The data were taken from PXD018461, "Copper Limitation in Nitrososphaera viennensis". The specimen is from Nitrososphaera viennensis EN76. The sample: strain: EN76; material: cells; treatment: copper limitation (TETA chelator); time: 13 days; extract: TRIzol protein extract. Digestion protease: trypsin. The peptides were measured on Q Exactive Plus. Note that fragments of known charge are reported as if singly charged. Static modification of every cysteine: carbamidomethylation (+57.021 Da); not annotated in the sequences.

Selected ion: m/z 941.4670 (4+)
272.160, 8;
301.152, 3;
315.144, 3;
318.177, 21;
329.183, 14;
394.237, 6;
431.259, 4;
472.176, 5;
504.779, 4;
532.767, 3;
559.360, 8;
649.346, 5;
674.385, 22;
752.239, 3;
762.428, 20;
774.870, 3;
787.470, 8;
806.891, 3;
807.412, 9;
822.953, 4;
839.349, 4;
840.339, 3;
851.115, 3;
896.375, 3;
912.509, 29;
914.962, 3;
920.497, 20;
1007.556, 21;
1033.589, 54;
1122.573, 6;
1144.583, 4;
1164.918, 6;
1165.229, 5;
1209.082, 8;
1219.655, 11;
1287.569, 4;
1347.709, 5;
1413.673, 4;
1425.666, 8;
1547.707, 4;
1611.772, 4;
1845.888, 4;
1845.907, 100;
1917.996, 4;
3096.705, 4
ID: SAIGLNNHIIWQNNDQVPHSVTSDDGYIDKINGK, 0.99
Elemental formula: C163H252N48O55; Calculated monoisotopic mass: 3761.8398 Da; Explained intensity: 72%; Backbone bonds with an ion: 17 of 33; Source protein: Putative blue (Type1) copper domain-containing protein (NVIE_002600, A0A060HLK5); Observed mass: 3761.839 Da
Identified fragments: 272.160: b3; 301.152: y3-NH3; 315.144: int WQ; 318.177: y3; 329.183: b4; 394.237: y7++; 431.259: y4; 472.176: int QNND; 559.360: y5; 674.385: y6; 787.470: y7; 807.412: b8; 920.497: b9; 1007.556: y9; 1033.589: b10; 1122.573: y10; 1219.655: b11; 1347.709: b12; 1413.673: y25-NH3++; 1425.666: y13; 1611.772: y15; 1845.907: y17